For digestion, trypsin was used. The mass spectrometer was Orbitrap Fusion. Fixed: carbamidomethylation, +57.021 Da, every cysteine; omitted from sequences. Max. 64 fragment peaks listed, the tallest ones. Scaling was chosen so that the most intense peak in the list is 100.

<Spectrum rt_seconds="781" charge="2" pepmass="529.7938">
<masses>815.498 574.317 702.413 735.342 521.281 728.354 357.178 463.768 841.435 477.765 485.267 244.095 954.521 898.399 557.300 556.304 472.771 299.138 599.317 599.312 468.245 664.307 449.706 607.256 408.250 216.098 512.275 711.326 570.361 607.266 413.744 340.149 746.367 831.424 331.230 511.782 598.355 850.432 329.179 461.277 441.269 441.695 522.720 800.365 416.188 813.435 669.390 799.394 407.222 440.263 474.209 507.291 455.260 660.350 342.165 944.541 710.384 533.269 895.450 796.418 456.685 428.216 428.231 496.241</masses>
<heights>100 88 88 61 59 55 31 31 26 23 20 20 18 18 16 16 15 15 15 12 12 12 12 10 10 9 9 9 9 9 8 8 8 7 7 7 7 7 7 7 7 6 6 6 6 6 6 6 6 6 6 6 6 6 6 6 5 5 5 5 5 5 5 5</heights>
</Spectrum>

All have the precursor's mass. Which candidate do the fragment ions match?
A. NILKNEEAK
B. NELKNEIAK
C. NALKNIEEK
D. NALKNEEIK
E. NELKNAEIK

Answer: B
Matched b and y ions: 3 for A, 13 for B, 2 for C, 3 for D and 11 for E.

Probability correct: 99%
Fragment annotation:
ion	m/z
y3+	331.230
y5+	574.317
y6+	702.413
y7+	815.498
y7++	408.250
y8+	944.541
y8++	472.771
b2+	244.095
b3+	357.178
b4+	485.267
b5+	599.317
b6+	728.354
b7+	841.435
y5-H2O+	556.304
y5-NH3+	557.300
y8-H2O++	463.768
b3-NH3+	340.149
b4-NH3+	468.245
b6-NH3+	711.326
b8-NH3+	895.450
a2+	216.098
a3+	329.179
parent-NH3++	521.281
int NEIA	428.216